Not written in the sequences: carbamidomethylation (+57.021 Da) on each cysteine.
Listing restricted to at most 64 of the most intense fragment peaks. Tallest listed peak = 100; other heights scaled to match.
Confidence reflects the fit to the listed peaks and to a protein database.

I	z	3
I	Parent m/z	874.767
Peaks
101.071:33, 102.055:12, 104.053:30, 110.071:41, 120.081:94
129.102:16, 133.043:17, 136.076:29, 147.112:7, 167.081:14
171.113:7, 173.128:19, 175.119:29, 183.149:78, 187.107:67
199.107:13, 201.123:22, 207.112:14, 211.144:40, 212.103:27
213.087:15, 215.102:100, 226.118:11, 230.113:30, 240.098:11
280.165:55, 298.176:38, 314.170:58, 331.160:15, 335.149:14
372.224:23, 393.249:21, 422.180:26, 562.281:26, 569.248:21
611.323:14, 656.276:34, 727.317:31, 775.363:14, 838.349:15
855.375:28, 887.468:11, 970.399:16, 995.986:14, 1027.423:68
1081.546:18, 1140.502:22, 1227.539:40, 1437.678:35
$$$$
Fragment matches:
175.119	y1
335.149	y2
422.180	y3
569.248	y4
656.276	y5
727.317	y6
855.375	y7
970.399	y8
1027.423	y9
1140.502	y10
1227.539	y11
1437.678	y13
215.102	b2
314.170	b3
775.363	b7
838.349	y7-NH3
187.107	a2
171.113	int(LG)
173.128	int(LS-CO)
183.149	int(PL-CO)
199.107	int(TP)
201.123	int(LS)
211.144	int(PL)
212.103	int(TQ-H2O)
230.113	int(TQ)
280.165	int(PLS-H2O)
298.176	int(PLS)
331.160	int(TQT)
101.071	imm. Q
104.053	imm. M
120.081	imm. F
133.043	imm. C(cam)
Best match: DVVMTQTPLSLPISLGDQASFSCR
Match confidence: 0.99
Modifications: only the fixed ones | Molecular formula: C112H184N30O38S2 | Monoisotopic mass: 2621.2829 Da | Intensity explained: 79% | Source protein: Ig-like domain-containing protein (ENSRNOG00000068381, A0A8I6A7L1) | Taxon: Rattus norvegicus | Stretches of unproven order: D1-V2, M4-T7, P8-L11, P12-I13

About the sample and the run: The sample derives from Rattus norvegicus. Conditions of this sample: method: nanoLC-MS/MS, data-dependent acquisition, label-free. Cleaved with trypsin.